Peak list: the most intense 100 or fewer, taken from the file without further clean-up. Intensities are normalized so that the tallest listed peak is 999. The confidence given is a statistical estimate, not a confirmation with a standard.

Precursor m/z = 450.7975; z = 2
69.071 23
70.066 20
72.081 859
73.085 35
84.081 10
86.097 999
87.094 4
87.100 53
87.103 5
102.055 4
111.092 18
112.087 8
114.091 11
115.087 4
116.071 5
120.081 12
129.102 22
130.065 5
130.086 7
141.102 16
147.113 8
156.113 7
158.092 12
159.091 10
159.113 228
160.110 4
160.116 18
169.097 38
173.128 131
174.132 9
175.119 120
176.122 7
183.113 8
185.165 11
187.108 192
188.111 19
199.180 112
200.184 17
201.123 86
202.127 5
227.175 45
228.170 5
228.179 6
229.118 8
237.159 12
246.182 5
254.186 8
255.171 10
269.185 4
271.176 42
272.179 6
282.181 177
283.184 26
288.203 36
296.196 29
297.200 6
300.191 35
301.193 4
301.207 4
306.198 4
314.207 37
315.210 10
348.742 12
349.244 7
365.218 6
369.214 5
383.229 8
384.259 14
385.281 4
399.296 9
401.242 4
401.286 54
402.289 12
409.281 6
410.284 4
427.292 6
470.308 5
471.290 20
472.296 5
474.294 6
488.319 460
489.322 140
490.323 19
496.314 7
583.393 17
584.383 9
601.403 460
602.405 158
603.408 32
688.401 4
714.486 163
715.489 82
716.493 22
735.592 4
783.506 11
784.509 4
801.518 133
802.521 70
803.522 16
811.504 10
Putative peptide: VSILSLIR (99%)
Elemental formula: C41H77N11O11
Mass error: +0.0 ppm
Intensity explained: 94%
Neutral mass: 899.580 Da
Order not shown by the fragments: none
Fragment ions: 72.081 is imm V | 73.085 is imm V isotope | 86.097 is imm L/I | 87.100 is imm L/I isotope | 112.087 is imm R-NH3 | 158.092 is y1-NH3 | 159.113 is a2 | 160.116 is a2 isotope | 169.097 is b2-H2O | 173.128 is int SI-CO | 174.132 is int SI-CO isotope | 175.119 is y1 | 176.122 is y1 isotope | 183.113 is int SI-H2O | 187.108 is b2 | 188.111 is b2 isotope | 199.180 is int IL-CO | 200.184 is int IL-CO isotope | 201.123 is int SI | 202.127 is int SI isotope | 227.175 is int IL | 228.179 is int IL isotope | 271.176 is y2-NH3 | 272.179 is y2-NH3 isotope | 282.181 is b3-H2O | 283.184 is b3-H2O isotope | 288.203 is y2 | 296.196 is int SIL-H2O | 297.200 is int SIL-H2O isotope | 300.191 is b3 | 301.193 is b3 isotope | 301.207 is y5^2 | 314.207 is int SIL | 315.210 is int SIL isotope | 348.742 is y6-H2O^2 | 349.244 is y6-H2O^2 isotope | 384.259 is y3-NH3 | 401.242 is int SILS | 401.286 is y3 | 402.289 is y3 isotope | 427.292 is int ILSL | 470.308 is y4-H2O | 471.290 is y4-NH3 | 472.296 is y4-NH3 isotope | 488.319 is y4 | 489.322 is y4 isotope | 490.323 is y4 2nd isotope | 583.393 is y5-H2O | 601.403 is y5 | 602.405 is y5 isotope | 603.408 is y5 2nd isotope | 714.486 is y6 | 715.489 is y6 isotope | 716.493 is y6 2nd isotope | 783.506 is y7-H2O | 784.509 is y7-H2O isotope | 801.518 is y7 | 802.521 is y7 isotope | 803.522 is y7 2nd isotope

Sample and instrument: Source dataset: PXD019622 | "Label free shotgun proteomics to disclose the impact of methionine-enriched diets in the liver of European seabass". The sample is from Dicentrarchus labrax. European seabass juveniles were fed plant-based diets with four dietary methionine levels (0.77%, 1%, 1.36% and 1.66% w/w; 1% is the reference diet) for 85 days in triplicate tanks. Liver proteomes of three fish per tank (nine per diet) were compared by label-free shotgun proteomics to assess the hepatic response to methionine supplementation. The sample: material: liver; time: 85 days of feeding. The protease used was trypsin. Acquired on Q Exactive.